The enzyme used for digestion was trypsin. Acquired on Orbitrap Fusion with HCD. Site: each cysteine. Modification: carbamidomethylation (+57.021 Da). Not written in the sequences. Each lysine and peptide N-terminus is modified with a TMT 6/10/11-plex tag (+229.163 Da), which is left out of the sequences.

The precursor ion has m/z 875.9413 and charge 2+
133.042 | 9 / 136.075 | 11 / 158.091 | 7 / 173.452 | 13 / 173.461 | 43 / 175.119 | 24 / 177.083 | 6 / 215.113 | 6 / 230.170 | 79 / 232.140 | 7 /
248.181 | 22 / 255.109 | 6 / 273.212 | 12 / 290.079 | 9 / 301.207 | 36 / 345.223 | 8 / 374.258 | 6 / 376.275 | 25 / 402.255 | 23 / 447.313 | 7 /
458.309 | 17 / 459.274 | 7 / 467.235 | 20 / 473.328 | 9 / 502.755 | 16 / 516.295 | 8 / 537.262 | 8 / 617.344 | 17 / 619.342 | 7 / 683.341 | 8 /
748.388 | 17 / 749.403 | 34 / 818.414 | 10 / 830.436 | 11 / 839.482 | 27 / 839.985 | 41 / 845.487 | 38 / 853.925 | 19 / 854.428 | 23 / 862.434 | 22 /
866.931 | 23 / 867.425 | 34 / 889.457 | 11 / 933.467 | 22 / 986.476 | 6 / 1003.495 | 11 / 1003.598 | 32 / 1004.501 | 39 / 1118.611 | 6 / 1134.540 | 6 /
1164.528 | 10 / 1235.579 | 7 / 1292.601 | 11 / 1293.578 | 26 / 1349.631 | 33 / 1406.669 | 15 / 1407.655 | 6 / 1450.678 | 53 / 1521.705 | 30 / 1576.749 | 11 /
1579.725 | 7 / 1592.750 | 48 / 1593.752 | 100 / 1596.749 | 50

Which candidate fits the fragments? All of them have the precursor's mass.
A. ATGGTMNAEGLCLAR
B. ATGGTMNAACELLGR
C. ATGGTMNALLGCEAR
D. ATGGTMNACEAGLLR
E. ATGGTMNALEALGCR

Answer: B

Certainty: secure, 99%
Peak identities: 175.12 [y1], 232.14 [y2], 345.22 [y3], 458.31 [y4], 818.41 [y7], 889.46 [y8], 1003.50 [y9], 1134.54 [y10], 1235.58 [y11], 1292.60 [y12], 1349.63 [y13], 1450.68 [y14], 301.21 [b1], 402.26 [b2], 459.27 [b3], 516.30 [b4], 617.34 [b5], 748.39 [b6], 862.43 [b7], 933.47 [b8], 1004.50 [b9], 1164.53 [b10], 1293.58 [b11], 1406.67 [b12], 1576.75 [b14], 158.09 [y1-NH3], 215.11 [y2-NH3], 986.48 [b9-H2O], 273.21 [a1], 374.26 [a2], 866.93 [precursor-H2O++], 867.43 [precursor-NH3++], 290.08 [int. CE], 133.04 [Imm-C(cam)], 230.17 [intact tag]